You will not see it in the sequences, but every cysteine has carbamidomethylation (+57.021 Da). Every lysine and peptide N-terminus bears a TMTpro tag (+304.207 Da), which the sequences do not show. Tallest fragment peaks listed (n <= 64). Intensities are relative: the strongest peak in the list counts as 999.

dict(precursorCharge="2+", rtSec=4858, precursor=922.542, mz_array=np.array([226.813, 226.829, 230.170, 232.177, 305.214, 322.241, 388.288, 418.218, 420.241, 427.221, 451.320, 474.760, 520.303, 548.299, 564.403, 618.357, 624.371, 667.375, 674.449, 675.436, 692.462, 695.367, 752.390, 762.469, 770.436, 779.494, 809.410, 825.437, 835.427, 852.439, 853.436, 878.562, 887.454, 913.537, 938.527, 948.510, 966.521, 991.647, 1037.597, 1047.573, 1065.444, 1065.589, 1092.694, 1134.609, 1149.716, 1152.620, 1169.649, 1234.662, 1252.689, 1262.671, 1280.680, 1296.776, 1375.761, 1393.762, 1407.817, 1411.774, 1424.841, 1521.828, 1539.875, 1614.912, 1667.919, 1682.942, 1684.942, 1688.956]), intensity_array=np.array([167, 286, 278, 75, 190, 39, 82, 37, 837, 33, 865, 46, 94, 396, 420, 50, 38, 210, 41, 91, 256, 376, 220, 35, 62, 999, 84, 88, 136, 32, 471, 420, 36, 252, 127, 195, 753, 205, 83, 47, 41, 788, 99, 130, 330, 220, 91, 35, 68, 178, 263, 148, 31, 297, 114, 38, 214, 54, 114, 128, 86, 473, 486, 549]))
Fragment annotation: 305.214 = whole tag | 420.241 = b1 | 451.320 = y1 | 520.303 = a2 | 548.299 = b2 | 564.403 = y2 | 667.375 = a3 | 674.449 = y3-H2O | 675.436 = y3-NH3 | 692.462 = y3 | 695.367 = b3 | 752.390 = b4 | 762.469 = y4-NH3 | 779.494 = y4 | 825.437 = a5 | 835.427 = b5-H2O | 853.436 = b5 | 878.562 = y5 | 913.537 = parent-H2O++ | 938.527 = a6 | 948.510 = b6-H2O | 966.521 = b6 | 991.647 = y6 | 1037.597 = a7 | 1047.573 = b7-H2O | 1065.589 = b7 | 1092.694 = y7 | 1134.609 = b8-H2O | 1149.716 = y8 | 1152.620 = b8 | 1252.689 = a9 | 1262.671 = b9-H2O | 1280.680 = b9 | 1296.776 = y9 | 1375.761 = b10-H2O | 1393.762 = b10 | 1407.817 = y10-NH3 | 1424.841 = y10
Proposed peptide: DQFGTLVSQLK 0.99
Molecular formula: C71[13C]14H140N16[15N]4O24; Explained intensity: 76%; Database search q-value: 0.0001; Protein match: Aminopeptidase (B9G79_06505, A0A1Z3N6X9); Protein positions: 111-121; Protein's organism: Bdellovibrio bacteriovorus; Order not shown by the fragments: none

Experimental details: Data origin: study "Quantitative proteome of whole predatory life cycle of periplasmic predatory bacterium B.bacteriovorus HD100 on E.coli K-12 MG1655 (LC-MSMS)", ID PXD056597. Species of origin: Bdellovibrio bacteriovorus HD100. Experimental condition: strain: HD100 and K-12 MG1655; material: cell pellet; genotype: wild type; medium: Ca/HEPES buffer. The proteins had been digested by trypsin. The experiment used Orbitrap Fusion Lumos as its mass spectrometer.